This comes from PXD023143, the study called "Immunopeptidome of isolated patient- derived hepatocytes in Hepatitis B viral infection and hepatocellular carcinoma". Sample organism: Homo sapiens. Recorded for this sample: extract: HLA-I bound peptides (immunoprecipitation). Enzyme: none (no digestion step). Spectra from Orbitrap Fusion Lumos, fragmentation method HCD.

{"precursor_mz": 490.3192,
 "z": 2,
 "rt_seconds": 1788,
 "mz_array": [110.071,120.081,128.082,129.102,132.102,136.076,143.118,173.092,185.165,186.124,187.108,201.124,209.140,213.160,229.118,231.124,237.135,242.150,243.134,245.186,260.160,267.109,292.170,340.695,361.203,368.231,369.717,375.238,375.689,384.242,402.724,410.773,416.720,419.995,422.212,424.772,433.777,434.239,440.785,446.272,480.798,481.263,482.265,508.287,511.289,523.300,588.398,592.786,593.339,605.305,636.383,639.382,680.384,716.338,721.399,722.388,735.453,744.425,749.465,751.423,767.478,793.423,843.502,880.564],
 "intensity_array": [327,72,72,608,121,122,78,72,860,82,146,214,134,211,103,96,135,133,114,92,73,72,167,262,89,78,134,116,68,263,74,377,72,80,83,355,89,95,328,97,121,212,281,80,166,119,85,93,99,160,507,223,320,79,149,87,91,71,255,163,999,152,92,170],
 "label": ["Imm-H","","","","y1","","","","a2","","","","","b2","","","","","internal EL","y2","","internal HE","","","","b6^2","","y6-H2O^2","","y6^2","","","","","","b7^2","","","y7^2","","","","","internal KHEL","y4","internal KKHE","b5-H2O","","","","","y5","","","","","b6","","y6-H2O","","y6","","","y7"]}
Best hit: VIKKHELL 99%
Modifications: none
Formula: C46H82N12O11
Calculated monoisotopic mass: 978.6226 Da
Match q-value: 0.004
Source protein: General transcription factor II-I (GTF2I, P78347)
Location: 432-439
Protein's organism: Homo sapiens
Neutral mass: 978.624 Da